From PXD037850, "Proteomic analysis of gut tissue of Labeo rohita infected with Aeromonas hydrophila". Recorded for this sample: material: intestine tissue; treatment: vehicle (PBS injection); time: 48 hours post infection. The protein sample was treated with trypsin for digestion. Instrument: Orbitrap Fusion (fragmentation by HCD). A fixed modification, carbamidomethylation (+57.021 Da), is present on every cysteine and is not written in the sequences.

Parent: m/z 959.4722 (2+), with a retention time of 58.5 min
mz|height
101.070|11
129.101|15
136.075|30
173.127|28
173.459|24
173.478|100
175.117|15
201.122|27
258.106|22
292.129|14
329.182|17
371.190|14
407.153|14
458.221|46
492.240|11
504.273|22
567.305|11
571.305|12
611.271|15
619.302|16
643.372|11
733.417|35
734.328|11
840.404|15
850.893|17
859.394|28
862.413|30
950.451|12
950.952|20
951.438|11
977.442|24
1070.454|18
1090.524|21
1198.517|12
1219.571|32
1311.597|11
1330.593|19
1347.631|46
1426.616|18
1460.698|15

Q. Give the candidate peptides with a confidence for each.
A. SLQEIQELDKDDESLR, 99%

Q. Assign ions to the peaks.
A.
101.070 → imm Q
173.127 → a2
175.117 → y1
201.122 → b2
258.106 → int(QE)
329.182 → b3
371.190 → int(LQE)
458.221 → b4
504.273 → y4
571.305 → b5
619.302 → y5
734.328 → y6
850.893 → y14-NH3(2+)
859.394 → y14(2+)
862.413 → y7
950.451 → p-H2O(2+)
950.952 → p-NH3(2+)
977.442 → y8
1090.524 → y9
1219.571 → y10
1330.593 → y11-NH3
1347.631 → y11
1460.698 → y12
Looks chimeric with: SLYQDIQDDTKGDYEK (2+, m/z 959.44): b4 492.240, y7 840.404, y9 1070.454, y10 1198.517, y11 1311.597, y12 1426.616